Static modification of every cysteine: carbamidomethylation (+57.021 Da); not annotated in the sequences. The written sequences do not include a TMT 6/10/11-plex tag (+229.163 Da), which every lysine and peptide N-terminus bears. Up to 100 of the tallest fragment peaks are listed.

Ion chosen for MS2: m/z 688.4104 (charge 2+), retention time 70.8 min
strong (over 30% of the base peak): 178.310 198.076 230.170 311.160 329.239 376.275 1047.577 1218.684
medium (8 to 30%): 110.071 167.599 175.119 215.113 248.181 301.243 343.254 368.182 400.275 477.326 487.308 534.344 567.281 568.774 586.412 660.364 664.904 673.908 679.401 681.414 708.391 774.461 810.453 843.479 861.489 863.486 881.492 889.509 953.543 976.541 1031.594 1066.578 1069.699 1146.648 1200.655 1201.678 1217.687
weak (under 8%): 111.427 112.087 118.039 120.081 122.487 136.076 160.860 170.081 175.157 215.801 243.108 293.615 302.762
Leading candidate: VASSLSSIGIGR
Chance of being right: 50%
Other contenders: VASSLSSLGIGR 50%
These differ only by I and L, which have the same mass.
Measured neutral mass: 1374.806 Da
Interpreted peaks for the first candidate: 175.119 y1, 889.509 y9, 976.541 y10, 1047.577 y11, 329.239 b1, 400.275 b2, 487.308 b3, 774.461 b6, 861.489 b7, 1031.594 b9, 215.113 y2-NH3, 843.479 b7-H2O, 301.243 a1, 679.401 prec-H2O++, 112.087 R-NH3 immonium, 230.170 whole tag

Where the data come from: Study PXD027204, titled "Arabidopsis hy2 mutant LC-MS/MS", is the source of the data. Derived from Arabidopsis thaliana. The protein sample was treated with trypsin for digestion. Spectra were acquired by HCD fragmentation; the instrument was Orbitrap Fusion Lumos.